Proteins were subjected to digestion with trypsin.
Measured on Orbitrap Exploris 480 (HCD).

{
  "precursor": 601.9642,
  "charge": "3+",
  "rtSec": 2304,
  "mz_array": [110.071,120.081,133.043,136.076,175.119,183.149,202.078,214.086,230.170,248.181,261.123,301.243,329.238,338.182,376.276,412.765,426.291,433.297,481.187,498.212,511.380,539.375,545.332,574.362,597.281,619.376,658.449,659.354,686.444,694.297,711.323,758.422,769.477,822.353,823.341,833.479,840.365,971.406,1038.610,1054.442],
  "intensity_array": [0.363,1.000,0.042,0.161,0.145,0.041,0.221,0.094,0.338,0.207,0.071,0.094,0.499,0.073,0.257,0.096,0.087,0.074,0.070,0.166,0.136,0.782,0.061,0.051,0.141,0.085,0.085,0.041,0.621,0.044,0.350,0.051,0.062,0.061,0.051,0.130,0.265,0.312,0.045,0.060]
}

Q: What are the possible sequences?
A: (tmt)-VPIFM(ox)MENVC(cam)YR (confidence 0.99)

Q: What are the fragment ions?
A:
imm. F	120.08
b3	539.38
b4	686.44
b1	329.24
y5	711.32
whole tag	230.17
y7	971.41
y6	840.37
y3	498.21
imm. Y	136.08
y1	175.12
y4	597.28
a3	511.38
b5	833.48
a1	301.24
b2	426.29
a4	658.45
y2	338.18
y3-NH3	481.19
b5-CH4SO	769.48
y6-H2O	822.35
y8-CH4SO	1054.44
y6-NH3	823.34
y5-NH3	694.30
imm. C(cam)	133.04

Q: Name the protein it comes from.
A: Gfo/Idh/MocA family oxidoreductase (EG352_08460, A0A3G5Z1Y3, Chryseobacterium indologenes), residues 163 to 174; it is shared, with other genes numbering 2.

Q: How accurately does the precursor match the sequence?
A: We calculate m/z 601.9646, so the error is -0.7 ppm.

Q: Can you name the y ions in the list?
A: y1, y2, y3, y4, y5, y6 and y7.

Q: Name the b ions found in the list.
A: b1, b2, b3, b4 and b5.